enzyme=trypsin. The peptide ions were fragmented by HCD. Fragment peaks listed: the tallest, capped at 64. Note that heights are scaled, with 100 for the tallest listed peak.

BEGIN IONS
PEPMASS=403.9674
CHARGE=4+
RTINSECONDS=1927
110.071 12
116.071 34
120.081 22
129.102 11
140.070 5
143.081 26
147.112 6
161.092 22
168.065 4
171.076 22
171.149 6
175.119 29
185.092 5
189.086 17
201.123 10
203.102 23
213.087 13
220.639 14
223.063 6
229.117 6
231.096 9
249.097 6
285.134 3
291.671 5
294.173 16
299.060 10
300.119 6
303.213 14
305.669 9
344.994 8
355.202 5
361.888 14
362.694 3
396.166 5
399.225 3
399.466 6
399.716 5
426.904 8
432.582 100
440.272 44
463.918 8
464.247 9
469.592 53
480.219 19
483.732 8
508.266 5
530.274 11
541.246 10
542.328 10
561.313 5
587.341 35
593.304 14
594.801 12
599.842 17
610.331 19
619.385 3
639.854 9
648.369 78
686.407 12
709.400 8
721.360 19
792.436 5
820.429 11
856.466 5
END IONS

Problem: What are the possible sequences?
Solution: {"STEPDRLQVFHKR": "99%"}

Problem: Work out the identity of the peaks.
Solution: 110.071: Imm-H | 120.081: Imm-F | 161.092: a2 | 171.076: b2-H2O | 175.119: y1 | 185.092: int. PD-CO | 189.086: b2 | 203.102: int. TE-CO | 213.087: int. PD | 220.639: y3 2+ | 231.096: int. TE | 285.134: int. FH | 294.173: y4 2+ | 300.119: b3-H2O | 303.213: y2 | 361.888: y8 3+ | 399.225: y6-NH3 2+ | 399.466: p-H2O 4+ | 399.716: p-NH3 4+ | 432.582: y10 3+ | 440.272: y3 | 542.328: y8 2+ | 587.341: y4 | 599.842: y9 2+ | 610.331: int. PDRLQ | 639.854: y10-NH3 2+ | 648.369: y10 2+ | 686.407: y5 | 709.400: int. PDRLQV

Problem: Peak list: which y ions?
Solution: y1, y2, y3, y4, y5, y8, y9 and y10.

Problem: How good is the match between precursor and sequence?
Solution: The error is -4.7 ppm relative to the theoretical m/z of 403.9693.